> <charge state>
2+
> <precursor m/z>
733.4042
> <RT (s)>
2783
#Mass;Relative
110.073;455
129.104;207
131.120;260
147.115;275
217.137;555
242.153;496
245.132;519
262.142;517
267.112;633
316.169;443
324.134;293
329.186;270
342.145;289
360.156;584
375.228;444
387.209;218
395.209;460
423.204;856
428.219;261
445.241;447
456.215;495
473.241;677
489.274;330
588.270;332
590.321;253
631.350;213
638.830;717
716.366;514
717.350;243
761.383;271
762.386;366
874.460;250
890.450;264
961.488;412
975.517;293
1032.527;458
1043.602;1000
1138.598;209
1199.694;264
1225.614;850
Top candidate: HEGVPSGPIFGQLK [0.90]
Mods: none; Theoretical neutral mass: 1464.7725 Da; Precursor error: +14.5 ppm; Share of listed intensity explained: 28%; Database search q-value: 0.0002
Assigned peaks:
mz,ion
147.12,y(1) +K
1043.60,y(10)
1199.69,y(12) +GV
267.11,b(2) +HE
324.13,b(3) +G
423.20,b(4) +V
874.46,b(9)
129.10,y(1)-18
395.21,a(4)
110.07,imm. H
Probably mixed in: IQSYTINNMGIGR, charge 2, m/z 733.88; its peaks: b(2) 242.15, b(3) 329.19, y(7) 761.38, y(9) 975.52, y(11) 1225.61

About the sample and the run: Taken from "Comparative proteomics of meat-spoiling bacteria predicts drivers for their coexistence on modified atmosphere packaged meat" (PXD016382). The peptides come from proteins digested with trypsin. Spectra were recorded on Q Exactive HF-X using HCD fragmentation.